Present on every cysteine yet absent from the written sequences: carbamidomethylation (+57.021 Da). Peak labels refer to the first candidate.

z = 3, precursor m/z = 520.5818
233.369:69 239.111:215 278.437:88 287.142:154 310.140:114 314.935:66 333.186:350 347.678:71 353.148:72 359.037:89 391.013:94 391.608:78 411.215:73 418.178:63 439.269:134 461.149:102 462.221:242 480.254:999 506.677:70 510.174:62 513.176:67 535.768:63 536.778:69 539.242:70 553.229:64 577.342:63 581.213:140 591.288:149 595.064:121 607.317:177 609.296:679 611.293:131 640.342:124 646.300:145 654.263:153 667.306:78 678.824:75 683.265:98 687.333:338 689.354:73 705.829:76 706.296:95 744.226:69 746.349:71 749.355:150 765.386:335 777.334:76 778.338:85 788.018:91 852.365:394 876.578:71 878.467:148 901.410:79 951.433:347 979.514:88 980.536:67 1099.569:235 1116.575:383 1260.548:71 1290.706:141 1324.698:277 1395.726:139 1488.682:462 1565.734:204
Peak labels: y3 +GTR 333.186, y4 +F 480.254, y5 +E 609.296, y7 +GV 765.386, y8 +I 878.467, y9 +T 979.514, y10 +H 1116.575, y11++ +P 607.317, y12++ +C 687.333, y13 +D 1488.682, b5 581.213, b8 +TIG 852.365, b9 +V 951.433, y5-H2O 591.288, y12-NH3++ 678.824, b7-H2O 777.334, int HT 239.111, int DCPH 510.174
Top hit: ADCPHTIGVEFGTR
Reliability: secure, 99%
Not ruled out: none found
Modified residues: only the fixed ones; Monoisotopic mass: 1558.7198 Da; Share of listed intensity explained: 53%; From protein: Ras-related protein Rab-14 (Rab14, Q91V41); Neutral mass: 1558.724 Da; Termini: one end was not made by the enzyme; Stretches of unproven order: G12-R14

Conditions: In terms of species, the sample is from Mus musculus. Proteins were proteolysed with trypsin. Mass spectrometer used: timsTOF Pro. These are deconvoluted peaks, so an ion of higher charge, the precursor included, can appear at its 1+ m/z.